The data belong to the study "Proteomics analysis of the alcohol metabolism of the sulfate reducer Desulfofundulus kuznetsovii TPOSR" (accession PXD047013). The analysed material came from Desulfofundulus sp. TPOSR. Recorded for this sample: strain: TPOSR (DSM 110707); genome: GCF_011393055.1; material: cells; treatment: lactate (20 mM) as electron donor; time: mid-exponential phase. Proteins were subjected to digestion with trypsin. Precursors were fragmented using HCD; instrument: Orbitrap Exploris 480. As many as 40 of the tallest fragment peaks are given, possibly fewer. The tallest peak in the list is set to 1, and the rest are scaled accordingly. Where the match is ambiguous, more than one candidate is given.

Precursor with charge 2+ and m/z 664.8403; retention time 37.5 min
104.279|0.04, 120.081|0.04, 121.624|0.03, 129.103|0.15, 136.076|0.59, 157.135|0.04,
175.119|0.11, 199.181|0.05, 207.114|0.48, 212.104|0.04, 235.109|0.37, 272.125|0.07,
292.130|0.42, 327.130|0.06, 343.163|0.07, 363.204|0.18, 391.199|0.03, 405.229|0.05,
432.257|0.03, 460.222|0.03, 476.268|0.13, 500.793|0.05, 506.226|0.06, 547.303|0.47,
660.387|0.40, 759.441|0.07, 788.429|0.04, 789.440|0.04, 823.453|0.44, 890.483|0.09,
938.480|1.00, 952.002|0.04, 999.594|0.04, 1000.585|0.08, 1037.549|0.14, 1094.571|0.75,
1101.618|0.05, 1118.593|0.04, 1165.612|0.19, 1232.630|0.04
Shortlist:
- YAGVDYIAAMVR, probability 99%
Modified residues: none
Elemental formula: C60H93N15O17S
Calculated mass: 1327.6595 Da
Error: +5.0 ppm
Bonds covered: 10 of 11
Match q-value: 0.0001
Protein match: Fructose-bisphosphate aldolase, class II (SAMN02745219_02846, A0A1M6KCB1)
Protein positions: 56-67
Precursor neutral mass: 1327.666 Da
Residues whose order the peaks leave open: M10-V11
Labelled peaks: 136.08 [imm Y]; 175.12 [y1]; 207.11 [a2]; 235.11 [b2]; 272.13 [GVD internal]; 292.13 [b3]; 343.16 [AGVD internal]; 363.20 [a4]; 391.20 [b4]; 405.23 [y3]; 476.27 [y4]; 506.23 [b5]; 547.30 [y5]; 660.39 [y6]; 823.45 [y7]; 938.48 [y8]; 1037.55 [y9]; 1094.57 [y10]; 1165.61 [y11]